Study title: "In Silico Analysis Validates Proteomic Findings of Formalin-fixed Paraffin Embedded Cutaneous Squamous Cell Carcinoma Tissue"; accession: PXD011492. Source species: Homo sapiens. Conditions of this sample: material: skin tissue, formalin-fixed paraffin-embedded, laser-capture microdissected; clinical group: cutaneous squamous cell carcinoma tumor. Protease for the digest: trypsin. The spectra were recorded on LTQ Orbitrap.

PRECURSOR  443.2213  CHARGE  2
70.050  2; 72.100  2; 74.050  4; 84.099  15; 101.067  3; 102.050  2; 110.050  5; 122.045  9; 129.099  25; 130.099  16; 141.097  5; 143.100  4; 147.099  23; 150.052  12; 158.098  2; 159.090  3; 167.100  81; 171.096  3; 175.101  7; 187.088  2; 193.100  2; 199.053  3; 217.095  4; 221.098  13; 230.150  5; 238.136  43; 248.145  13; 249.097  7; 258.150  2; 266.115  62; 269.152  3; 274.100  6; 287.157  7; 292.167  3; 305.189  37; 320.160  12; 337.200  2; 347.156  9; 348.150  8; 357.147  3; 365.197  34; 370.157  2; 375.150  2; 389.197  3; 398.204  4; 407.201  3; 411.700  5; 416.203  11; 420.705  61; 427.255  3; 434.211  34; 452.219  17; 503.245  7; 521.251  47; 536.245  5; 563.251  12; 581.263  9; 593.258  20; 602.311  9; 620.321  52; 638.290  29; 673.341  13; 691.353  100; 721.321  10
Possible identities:
  (cam)-HAVSEGTK | 0.55
  H(cam)AVSEGTK | 0.35
Localization is not certain.
Annotated peaks, assuming the first: 129.10 (y_1-H2O+), 230.15 (y_2-H2O+), 274.10 (internal SEG), 337.20 (a_3+), 365.20 (b_3+), 375.15 (internal SEGT), 416.20 (y_4-H2O+), 434.21 (b_4-H2O+), 452.22 (b_4+), 503.25 (y_5-H2O+), 521.25 (y_5+), 563.25 (b_5-H2O+), 581.26 (b_5+), 602.31 (y_6-H2O+), 620.32 (y_6+), 638.29 (b_6+), 673.34 (y_7-H2O+), 691.35 (y_7+), 721.32 (b_7-H2O+)